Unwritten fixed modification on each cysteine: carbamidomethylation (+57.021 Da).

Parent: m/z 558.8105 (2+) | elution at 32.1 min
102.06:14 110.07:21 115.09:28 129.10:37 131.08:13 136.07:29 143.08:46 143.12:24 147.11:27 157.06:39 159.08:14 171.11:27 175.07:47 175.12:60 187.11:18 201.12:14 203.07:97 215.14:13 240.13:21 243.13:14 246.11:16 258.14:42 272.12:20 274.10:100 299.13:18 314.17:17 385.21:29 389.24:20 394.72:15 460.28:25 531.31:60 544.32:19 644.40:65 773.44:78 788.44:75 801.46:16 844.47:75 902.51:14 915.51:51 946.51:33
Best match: VASAPFAVGAAR (strong, 90%)
Calculated monoisotopic mass: 1115.6087 Da; Precursor mass error: -2.1 ppm; Source protein: CRISPR-associated endoribonuclease Cas6 (cas6, P9WPJ1); Residues: 243-254; Protein's organism: Mycobacterium tuberculosis; Measured neutral mass: 1115.606 Da; Order not fixed by the main ion series: V1-A2, P5-F6, A7-A11
Peak labels:
| m/z | ion |
|---|---|
| 143.12 | a2+ |
| 171.11 | b2+ |
| 175.12 | y1+ |
| 240.13 | b3-H2O+ |
| 258.14 | b3+ |
| 394.72 | y8++ |
| 544.32 | y6+ |
| 788.44 | y8+ |
| 946.51 | y10+ |
Probable second peptide in the scan: SDAAEIAALEK, charge 2, m/z 559.29; its peaks: y1+ 147.11, b2+ 203.07, b3+ 274.10, y3+ 389.24, y4+ 460.28, y5+ 531.31, y6+ 644.40, y7+ 773.44, y8+ 844.47, y9+ 915.51

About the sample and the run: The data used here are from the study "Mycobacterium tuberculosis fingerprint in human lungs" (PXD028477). Organisms in this study: Homo sapiens and Mycobacterium tuberculosis H37Rv. Sample details: material: exhaled breath condensate; extract: total protein, trypsin digest. Digestion protease: trypsin. MS/MS acquired on Q Exactive HF-X.